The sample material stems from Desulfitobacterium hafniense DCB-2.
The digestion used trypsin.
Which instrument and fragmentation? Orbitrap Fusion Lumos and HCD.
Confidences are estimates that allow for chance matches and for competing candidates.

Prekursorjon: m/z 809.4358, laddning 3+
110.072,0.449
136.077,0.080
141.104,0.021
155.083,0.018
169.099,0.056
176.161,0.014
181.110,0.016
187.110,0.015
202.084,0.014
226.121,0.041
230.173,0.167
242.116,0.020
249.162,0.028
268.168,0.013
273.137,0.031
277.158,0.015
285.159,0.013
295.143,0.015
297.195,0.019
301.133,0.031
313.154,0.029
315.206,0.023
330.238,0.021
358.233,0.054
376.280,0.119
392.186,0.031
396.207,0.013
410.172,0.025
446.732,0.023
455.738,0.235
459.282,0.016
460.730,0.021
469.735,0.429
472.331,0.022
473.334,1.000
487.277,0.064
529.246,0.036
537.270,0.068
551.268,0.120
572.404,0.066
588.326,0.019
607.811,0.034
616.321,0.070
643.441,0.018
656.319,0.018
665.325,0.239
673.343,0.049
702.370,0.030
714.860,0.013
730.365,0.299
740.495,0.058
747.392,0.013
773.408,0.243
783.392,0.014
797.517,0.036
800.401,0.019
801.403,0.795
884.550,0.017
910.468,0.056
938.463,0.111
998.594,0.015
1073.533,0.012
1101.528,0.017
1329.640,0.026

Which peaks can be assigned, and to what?
y(1)+ +K(tmt) 376.280
y(2)+ +P 473.334
y(3)+ +V 572.404
y(4)+ +A 643.441
y(5)+ +P 740.495
y(6)+ +G 797.517
y(7)+ +S 884.550
y(8)+ +N 998.594
b(1)+ +(tmt)-Q 358.233
b(2)+ +E 487.277
b(3)+ +E 616.321
b(4)+ +G 673.343
b(5)+ +G 730.365
b(6)+ +A 801.403
b(7)+ +H 938.463
b(7)++ 469.735
b(8)+ +Y 1101.528
b(8)++ 551.268
b(9)++ +L 607.811
b(10)+ +D 1329.640
b(10)++ 665.325
b(11)++ +V 714.860
b(4)-NH3+ 656.319
b(6)-H2O+ 783.392
b(7)-H2O++ 460.730
a(1)+ 330.238
a(2)+ 459.282
a(3)+ 588.326
a(5)+ 702.370
a(6)+ 773.408
a(7)+ 910.468
a(8)+ 1073.533
internal PA-CO 141.104
internal GP 155.083
internal PA 169.099
internal NS 202.084
internal GPA 226.121
internal SGP 242.116
internal YL-CO 249.162
internal PAV 268.168
internal HY-CO 273.137
internal YL 277.158
internal HY 301.133
internal SGPA 313.154
internal YLD 392.186
internal HYLD 529.246
imm H 110.072
imm Y 136.077
whole tag 230.173

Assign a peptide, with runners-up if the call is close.
(tmt)-QEEGGAHYLDVNSGPAVPK(tmt), 99%

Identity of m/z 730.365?
The peak at m/z 730.365 is b(5)+: the first 5 residues (QEEGG), charge 1+.

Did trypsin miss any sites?
The peptide contains none.

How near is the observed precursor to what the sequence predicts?
The deviation from the calculated m/z of 809.4287 is +8.7 ppm.